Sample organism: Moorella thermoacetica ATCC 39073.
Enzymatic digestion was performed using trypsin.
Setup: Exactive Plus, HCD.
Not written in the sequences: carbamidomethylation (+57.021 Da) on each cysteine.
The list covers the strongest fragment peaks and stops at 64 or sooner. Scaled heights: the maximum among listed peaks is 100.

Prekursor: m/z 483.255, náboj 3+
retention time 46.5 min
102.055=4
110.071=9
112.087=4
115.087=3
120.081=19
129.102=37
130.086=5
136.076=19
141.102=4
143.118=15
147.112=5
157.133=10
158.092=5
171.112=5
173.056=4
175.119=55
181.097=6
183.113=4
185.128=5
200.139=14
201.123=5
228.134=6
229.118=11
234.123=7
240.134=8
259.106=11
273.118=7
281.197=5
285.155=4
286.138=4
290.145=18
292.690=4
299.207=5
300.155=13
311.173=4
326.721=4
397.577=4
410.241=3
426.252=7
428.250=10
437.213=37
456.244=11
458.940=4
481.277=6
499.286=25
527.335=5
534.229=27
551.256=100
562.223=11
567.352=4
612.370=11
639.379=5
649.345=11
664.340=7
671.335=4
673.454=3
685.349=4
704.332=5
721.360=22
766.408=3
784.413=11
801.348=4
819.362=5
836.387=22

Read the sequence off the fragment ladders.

Precursor m/z = 483.255, charge = 3+, neutral mass = 1446.743 Da.

The y-ion series, read from the C-terminus, with a start of 19.018 (water plus a proton):
y1 175.119: +156.101 = R
y2 290.145: +115.026 = D
y3 437.213: +147.068 = F
y4 551.256: +114.043 = N
y5 664.340: +113.084 = L/I
y6 721.360: +57.020 = G
y7 836.387: +115.027 = tentatively D
From the final y ion to the full peptide (MH+): 611.36 = a stretch that the mass alone does not identify

For the b series, read from the N-terminus and start from a proton (1.007):
b2 200.139: +199.132 = maybe A + K; order not shown
b3 299.207: +99.068 = V
b4 428.250: +129.043 = E
b5 499.286: +71.036 = A
b6 612.370: +113.084 = L/I
b8 784.413: +172.043 = maybe D + G; order not shown

Combined: [199.132]VEAL[115.027]GLNFDR. These steps give only the mass of each gap. L = Leu or Ile.

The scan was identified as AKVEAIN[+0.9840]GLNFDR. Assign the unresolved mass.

199.132 = AK (calculated 199.132)
115.027 = N[+0.9840] (calculated 115.027)
Whole peptide: calculated 1446.747 Da, measured 1446.743.

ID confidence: 0.98
Matched peaks: 102.055 -> imm. E; 112.087 -> imm. R-NH3; 120.081 -> imm. F; 141.102 -> b3-H2O++; 143.118 -> internal GL-CO; 157.133 -> internal AI-CO; 158.092 -> y1-NH3; 171.112 -> internal GL; 173.056 -> internal N[+0.9840]G; 175.119 -> y1; 183.113 -> b2-NH3; 185.128 -> internal AI; 200.139 -> b2; 201.123 -> internal VE-CO; 228.134 -> internal LN; 229.118 -> internal VE; 273.118 -> y2-NH3; 281.197 -> b3-H2O; 285.155 -> internal GLN; 286.138 -> internal IN[+0.9840]G; 290.145 -> y2; 299.207 -> b3; 300.155 -> internal VEA; 410.241 -> b4-H2O; 428.250 -> b4; 437.213 -> y3; 481.277 -> b5-H2O; 499.286 -> b5; 534.229 -> y4-NH3; 551.256 -> y4; 612.370 -> b6; 664.340 -> y5; 704.332 -> y6-NH3; 721.360 -> y6; 766.408 -> b8-H2O; 784.413 -> b8; 819.362 -> y7-NH3; 836.387 -> y7